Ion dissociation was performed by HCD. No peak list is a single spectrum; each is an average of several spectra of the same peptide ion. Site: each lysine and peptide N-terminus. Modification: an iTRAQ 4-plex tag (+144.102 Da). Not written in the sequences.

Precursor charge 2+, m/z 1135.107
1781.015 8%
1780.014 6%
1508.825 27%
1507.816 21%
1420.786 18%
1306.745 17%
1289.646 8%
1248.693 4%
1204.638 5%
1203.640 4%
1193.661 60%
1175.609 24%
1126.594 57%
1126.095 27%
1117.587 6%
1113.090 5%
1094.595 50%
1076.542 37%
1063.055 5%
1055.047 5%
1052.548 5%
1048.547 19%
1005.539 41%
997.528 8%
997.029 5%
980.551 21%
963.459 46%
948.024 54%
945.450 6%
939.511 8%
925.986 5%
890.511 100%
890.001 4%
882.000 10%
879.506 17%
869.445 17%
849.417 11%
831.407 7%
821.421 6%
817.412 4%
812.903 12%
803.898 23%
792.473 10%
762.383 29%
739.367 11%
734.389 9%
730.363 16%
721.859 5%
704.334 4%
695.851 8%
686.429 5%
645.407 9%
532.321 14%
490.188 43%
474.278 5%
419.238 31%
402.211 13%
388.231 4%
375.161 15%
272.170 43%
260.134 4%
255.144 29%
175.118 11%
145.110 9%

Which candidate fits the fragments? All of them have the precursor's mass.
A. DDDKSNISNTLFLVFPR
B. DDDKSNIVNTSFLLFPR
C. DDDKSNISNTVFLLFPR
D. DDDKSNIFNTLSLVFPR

Answer: B

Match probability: 99%
Ions assigned: 890.51 y14^2 | 1193.66 y10 | 1126.59 p-NH3^2 | 948.02 y15^2 | 1094.60 y9 | 963.46 b6 | 490.19 b3 | 272.17 y2 | 1005.54 y16^2 | 1076.54 b7 | 419.24 y3 | 255.14 y2-NH3 | 762.38 b4 | 1508.83 y13+i | 1126.10 p-H2O^2 | 1175.61 b8 | 803.90 b12-H2O^2 | 1507.82 y13 | 980.55 y8 | 1048.55 a7 | 1420.79 y12 | 869.45 b13^2 | 879.51 y7 | 1306.75 y11 | 730.36 b11-H2O^2 | 375.16 b2 | 532.32 y4 | 402.21 y3-NH3 | 812.90 b12^2 | 739.37 b11^2 | 175.12 y1 | 849.42 b5 | 792.47 y6 | 882.00 y14-NH3^2 | 645.41 y5 | 145.11 whole tag | 734.39 a4 | 1781.02 y14+i | 997.53 y16-NH3^2+i | 695.85 b10^2 | 939.51 y15-NH3^2 | 1289.65 b9 | 831.41 b5-H2O | 945.45 b6-H2O | 821.42 a5 | 1780.01 y14 | 474.28 internal KSN | 925.99 b14^2 | 997.03 y16-NH3^2 | 260.13 b1 | 388.23 internal DK